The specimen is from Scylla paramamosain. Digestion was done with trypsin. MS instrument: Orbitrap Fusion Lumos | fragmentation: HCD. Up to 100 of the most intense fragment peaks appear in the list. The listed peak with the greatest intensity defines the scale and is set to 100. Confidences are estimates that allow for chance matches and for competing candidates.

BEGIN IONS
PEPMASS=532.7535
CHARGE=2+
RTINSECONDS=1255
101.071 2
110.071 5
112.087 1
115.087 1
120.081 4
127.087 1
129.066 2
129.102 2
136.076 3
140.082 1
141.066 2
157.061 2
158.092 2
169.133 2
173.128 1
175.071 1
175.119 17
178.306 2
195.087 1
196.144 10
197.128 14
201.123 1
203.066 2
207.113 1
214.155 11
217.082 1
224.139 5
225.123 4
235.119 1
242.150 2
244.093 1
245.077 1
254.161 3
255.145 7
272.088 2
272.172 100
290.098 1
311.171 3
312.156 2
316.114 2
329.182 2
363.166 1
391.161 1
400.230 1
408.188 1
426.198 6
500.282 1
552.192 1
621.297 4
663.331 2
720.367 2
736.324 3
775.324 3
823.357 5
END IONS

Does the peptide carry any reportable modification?
Yes. The peptide carries the following: deamidation on N4.

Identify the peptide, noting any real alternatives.
1) QLSN(deam)SFDPR (confidence 98%)

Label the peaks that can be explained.
272.172  y2
175.119  y1
214.155  a2
255.145  y2-NH3
426.198  b4-H2O
823.357  y7
224.139  b2-H2O
621.297  y5
120.081  immonium F
225.123  b2-NH3
311.171  b3-H2O
775.324  b7-H2O
254.161  y2-H2O
736.324  y6
203.066  int. SN(deam)
242.150  b2
158.092  y1-NH3
312.156  b3-NH3
272.088  int. SN(deam)S-H2O
329.182  b3
101.071  a1
290.098  int. SN(deam)S
175.071  int. SN(deam)-CO
201.123  int. LS
112.087  immonium R-NH3
173.128  int. LS-CO

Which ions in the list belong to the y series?
y1, y2, y5, y6 and y7.